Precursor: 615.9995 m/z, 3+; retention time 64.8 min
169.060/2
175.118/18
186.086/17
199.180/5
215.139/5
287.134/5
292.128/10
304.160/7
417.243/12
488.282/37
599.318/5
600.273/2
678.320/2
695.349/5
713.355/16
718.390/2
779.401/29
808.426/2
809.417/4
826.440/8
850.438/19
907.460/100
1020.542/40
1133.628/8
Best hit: GQTGQQLLIGAYQALER
Posterior probability: 99%
PTMs: none
Calculated monoisotopic mass: 1844.9745 Da
Error: +1.2 ppm
Matched intensity: 96%
Backbone bonds with an ion: 12 of 16
Neutral mass: 1844.977 Da
Order not fixed by the main ion series: G1-Q2, G4-Q6, Y12-Q13
Annotated peaks: 907.460 is y8+, 1020.542 is y9+, 488.282 is y4+, 779.401 is y6+, 850.438 is y7+, 175.118 is y1+, 186.086 is b2+, 713.355 is b7+, 417.243 is y3+, 292.128 is internal YQ, 826.440 is b8+, 1133.628 is y10+, 304.160 is y2+, 287.134 is b3+, 599.318 is y5-NH3+, 695.349 is b7-H2O+, 809.417 is b8-NH3+, 808.426 is b8-H2O+, 169.060 is b2-NH3+, 600.273 is b6+

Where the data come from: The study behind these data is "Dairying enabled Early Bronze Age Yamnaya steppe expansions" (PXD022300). The sample: organism: Homo sapiens; material: dental calculus (ancient). Peptides were produced with trypsin as the protease. The mass spectrometer used for acquisition was Q Exactive HF.